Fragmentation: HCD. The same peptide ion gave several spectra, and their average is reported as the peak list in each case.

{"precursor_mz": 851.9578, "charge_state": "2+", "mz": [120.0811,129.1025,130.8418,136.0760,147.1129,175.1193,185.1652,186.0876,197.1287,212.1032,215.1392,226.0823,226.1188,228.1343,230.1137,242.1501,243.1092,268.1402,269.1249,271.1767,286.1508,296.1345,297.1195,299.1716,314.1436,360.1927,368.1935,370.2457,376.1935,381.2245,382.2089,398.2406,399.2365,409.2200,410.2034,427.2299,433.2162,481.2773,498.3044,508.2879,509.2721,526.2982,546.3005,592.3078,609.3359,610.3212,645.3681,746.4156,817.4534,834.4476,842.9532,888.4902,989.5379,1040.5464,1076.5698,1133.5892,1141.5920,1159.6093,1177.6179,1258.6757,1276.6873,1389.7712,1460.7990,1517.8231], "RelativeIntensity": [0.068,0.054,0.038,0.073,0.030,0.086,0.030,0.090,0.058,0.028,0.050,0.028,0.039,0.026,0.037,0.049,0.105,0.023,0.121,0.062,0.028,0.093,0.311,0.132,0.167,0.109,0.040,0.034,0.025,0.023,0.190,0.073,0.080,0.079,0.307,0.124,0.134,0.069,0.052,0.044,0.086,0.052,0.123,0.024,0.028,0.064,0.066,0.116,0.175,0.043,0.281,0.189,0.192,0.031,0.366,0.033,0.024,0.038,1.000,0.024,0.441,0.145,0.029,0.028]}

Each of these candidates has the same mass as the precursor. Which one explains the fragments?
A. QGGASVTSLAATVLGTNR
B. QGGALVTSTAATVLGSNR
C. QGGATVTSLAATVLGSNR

B = QGGALVTSTAATVLGSNR. Series b and y, matched ions: 8 for A, 20 for B and 14 for C.

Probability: 99%
Ion assignments: 175.1193 [y1]; 186.0876 [b2]; 226.0823 [b3-NH3]; 242.1501 [internal GAL]; 243.1092 [b3]; 286.1508 [a4]; 296.1345 [b4-H2O]; 297.1195 [b4-NH3]; 299.1716 [internal GGAL]; 314.1436 [b4]; 376.1935 [y3]; 399.2365 [a5]; 409.2200 [b5-H2O]; 410.2034 [b5-NH3]; 427.2299 [b5]; 433.2162 [y4]; 498.3044 [a6]; 508.2879 [b6-H2O]; 509.2721 [b6-NH3]; 526.2982 [b6]; 546.3005 [y5]; 609.3359 [b7-H2O]; 610.3212 [b7-NH3]; 645.3681 [y6]; 746.4156 [y7]; 817.4534 [y8]; 842.9532 [precursor-H2O^2]; 888.4902 [y9]; 989.5379 [y10]; 1040.5464 [b12-H2O]; 1076.5698 [y11]; 1159.6093 [y12-H2O]; 1177.6179 [y12]; 1258.6757 [y13-H2O]; 1276.6873 [y13]; 1389.7712 [y14]; 1460.7990 [y15]; 1517.8231 [y16]